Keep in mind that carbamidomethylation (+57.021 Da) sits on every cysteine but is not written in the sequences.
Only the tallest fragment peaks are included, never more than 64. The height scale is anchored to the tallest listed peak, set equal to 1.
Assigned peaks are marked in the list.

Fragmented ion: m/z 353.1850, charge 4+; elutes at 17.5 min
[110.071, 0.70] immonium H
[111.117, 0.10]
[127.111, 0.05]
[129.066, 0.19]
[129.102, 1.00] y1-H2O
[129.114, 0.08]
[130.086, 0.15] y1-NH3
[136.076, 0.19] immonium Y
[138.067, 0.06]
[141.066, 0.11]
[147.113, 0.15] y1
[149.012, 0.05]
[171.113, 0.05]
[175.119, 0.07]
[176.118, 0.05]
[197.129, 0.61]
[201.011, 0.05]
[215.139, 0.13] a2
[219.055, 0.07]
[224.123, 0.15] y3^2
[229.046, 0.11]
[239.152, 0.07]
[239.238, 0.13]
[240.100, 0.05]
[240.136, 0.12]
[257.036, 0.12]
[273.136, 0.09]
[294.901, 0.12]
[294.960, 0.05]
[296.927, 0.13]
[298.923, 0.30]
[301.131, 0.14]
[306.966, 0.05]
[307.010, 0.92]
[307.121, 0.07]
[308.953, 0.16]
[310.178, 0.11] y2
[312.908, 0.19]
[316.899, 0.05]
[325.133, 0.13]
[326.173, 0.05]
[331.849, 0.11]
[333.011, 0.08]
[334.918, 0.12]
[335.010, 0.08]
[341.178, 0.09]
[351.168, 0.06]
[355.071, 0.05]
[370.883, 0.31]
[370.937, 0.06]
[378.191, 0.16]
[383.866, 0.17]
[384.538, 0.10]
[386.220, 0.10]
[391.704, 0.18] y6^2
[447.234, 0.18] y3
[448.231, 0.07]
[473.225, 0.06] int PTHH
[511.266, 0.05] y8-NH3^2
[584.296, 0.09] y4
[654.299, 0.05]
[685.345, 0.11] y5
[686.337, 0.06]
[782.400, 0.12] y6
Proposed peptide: ELEQKPTHHYK (0.99)
Calculated mass: 1408.7099 Da
Mass error: +0.7 ppm
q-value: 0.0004
Protein match: WD repeat-containing protein 81 (WDR81, Q562E7)
Position in protein: 1856-1866
Organism: Homo sapiens
Order not fixed by the main ion series: E1-K5

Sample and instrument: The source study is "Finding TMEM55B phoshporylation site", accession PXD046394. The sample was sourced from Homo sapiens. Digested with trypsin. For these measurements the instrument was Orbitrap Fusion Lumos and fragmentation was done by HCD.